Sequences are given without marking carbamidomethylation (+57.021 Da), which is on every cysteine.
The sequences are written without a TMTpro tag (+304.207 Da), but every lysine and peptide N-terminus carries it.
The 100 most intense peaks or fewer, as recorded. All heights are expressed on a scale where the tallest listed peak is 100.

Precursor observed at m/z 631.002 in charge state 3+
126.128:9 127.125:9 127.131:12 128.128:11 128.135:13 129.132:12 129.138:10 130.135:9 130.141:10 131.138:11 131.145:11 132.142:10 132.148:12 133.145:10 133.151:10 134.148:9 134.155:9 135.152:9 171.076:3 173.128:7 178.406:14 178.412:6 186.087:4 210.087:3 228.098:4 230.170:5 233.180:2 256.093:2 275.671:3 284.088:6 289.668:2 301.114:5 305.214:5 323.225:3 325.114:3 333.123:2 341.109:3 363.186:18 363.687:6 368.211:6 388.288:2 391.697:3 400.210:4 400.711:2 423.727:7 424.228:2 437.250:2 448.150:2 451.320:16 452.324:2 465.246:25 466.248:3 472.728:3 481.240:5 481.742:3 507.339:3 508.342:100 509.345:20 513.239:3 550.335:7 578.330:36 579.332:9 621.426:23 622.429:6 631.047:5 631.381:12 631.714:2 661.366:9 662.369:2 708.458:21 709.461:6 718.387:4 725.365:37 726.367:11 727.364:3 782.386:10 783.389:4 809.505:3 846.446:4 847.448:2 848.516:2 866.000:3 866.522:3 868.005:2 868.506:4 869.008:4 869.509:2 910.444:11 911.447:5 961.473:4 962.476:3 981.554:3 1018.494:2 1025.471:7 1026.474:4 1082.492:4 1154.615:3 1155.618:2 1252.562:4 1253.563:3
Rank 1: CIM[Oxidation]GQDGTSLGK, high
PTMs: oxidation on M3
Elemental formula: C66[13C]14H137N17[15N]4O26S2
Calculated mass: 1889.9836 Da
Explained intensity: 77%
Protein match: Serine palmitoyltransferase 2 (SPTLC2, O15270)
Protein positions: 425-436
Taxon: Homo sapiens
Peak identities:
  126.128 tag reporter
  127.125 tag reporter
  127.131 tag reporter
  128.128 tag reporter
  128.135 tag reporter
  129.132 tag reporter
  129.138 tag reporter
  130.135 tag reporter
  130.141 tag reporter
  131.138 tag reporter
  131.145 tag reporter
  132.142 tag reporter
  132.148 tag reporter
  133.145 tag reporter
  133.151 tag reporter
  134.148 tag reporter
  134.155 tag reporter
  135.152 tag reporter
  186.087 internal GQ
  301.114 internal GQD
  305.214 intact tag
  333.123 internal M[Oxidation]GQ
  437.250 a1
  448.150 internal M[Oxidation]GQD
  451.320 y1
  452.324 y1+i
  465.246 b1
  466.248 b1+i
  508.342 y2
  509.345 y2+i
  550.335 a2
  578.330 b2
  579.332 b2+i
  621.426 y3
  622.429 y3+i
  661.366 b3-CH4SO
  662.369 b3-CH4SO+i
  708.458 y4
  709.461 y4+i
  718.387 b4-CH4SO
  725.365 b3
  726.367 b3+i
  782.386 b4
  783.389 b4+i
  809.505 y5
  846.446 b5-CH4SO
  847.448 b5-CH4SO+i
  848.516 y6-H2O
  866.522 y6
  910.444 b5
  911.447 b5+i
  961.473 b6-CH4SO
  962.476 b6-CH4SO+i
  981.554 y7
  1018.494 b7-CH4SO
  1025.471 b6
  1026.474 b6+i
  1082.492 b7
  1252.562 b9-H2O
  1253.563 b9-H2O+i

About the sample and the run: This one is from Homo sapiens. Sample conditions: strain: HCT116; material: cell lysate; extract: soluble fraction after 48-58 °C heat gradient; multiplexed treatments: water control, O-acetyl-ADP-ribose, ADP-ribose, nicotinamide, NAD, AMP (1 mM each). Digestion of the proteins employed trypsin. These are HCD spectra acquired on Orbitrap Fusion Lumos.